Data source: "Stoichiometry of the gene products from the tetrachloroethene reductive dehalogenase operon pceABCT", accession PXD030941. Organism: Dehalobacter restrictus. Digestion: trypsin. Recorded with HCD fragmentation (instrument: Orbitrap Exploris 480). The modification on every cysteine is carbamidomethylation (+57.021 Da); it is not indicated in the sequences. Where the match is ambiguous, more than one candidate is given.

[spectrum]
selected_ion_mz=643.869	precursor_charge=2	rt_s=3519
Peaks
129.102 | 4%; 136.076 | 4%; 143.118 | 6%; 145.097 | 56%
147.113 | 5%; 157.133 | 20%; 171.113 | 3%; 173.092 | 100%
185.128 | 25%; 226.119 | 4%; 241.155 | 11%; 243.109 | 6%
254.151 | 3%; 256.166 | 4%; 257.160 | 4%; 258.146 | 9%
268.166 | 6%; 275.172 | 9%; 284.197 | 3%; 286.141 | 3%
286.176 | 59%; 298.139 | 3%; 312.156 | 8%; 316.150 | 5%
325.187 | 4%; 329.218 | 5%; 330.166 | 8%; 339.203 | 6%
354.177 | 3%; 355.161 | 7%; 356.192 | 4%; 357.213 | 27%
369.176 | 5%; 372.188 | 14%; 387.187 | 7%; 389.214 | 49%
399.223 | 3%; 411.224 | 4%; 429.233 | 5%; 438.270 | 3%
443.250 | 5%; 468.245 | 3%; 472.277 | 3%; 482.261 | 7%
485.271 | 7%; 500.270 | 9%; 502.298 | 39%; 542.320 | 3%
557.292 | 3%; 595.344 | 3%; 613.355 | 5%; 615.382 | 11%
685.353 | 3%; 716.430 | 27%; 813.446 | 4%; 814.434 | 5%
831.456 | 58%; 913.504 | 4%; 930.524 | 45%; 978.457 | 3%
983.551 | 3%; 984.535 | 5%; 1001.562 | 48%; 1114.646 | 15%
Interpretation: TALAVDTIINQK [0.99]
Modifications: none | Elemental formula: C56H99N15O19 | Matched intensity: 89% | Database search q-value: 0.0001 | From protein: ATP synthase subunit alpha (atpA, A0A857DK31) | Measured neutral mass: 1285.723 Da | Residues the ladder does not order: T1-A2
Interpreted peaks:
147.113  y1
275.172  y2
389.214  y3
502.298  y4
615.382  y5
716.430  y6
831.456  y7
930.524  y8
1001.562  y9
1114.646  y10
173.092  b2
286.176  b3
357.213  b4
129.102  y1-H2O
257.160  y2-H2O
258.146  y2-NH3
372.188  y3-NH3
485.271  y4-NH3
813.446  y7-H2O
814.434  y7-NH3
913.504  y8-NH3
983.551  y9-H2O
984.535  y9-NH3
268.166  b3-H2O
339.203  b4-H2O
438.270  b5-H2O
145.097  a2
329.218  a4
143.118  internal-AV-CO
157.133  internal-AL-CO
171.113  internal-AV
185.128  internal-AL
243.109  internal-NQ
256.166  internal-ALA
284.197  internal-LAV
286.141  internal-AVD
298.139  internal-VDT-H2O
312.156  internal-DTI-H2O
316.150  internal-VDT
330.166  internal-DTI
356.192  internal-INQ
387.187  internal-AVDT
399.223  internal-LAVD
429.233  internal-VDTI
443.250  internal-DTII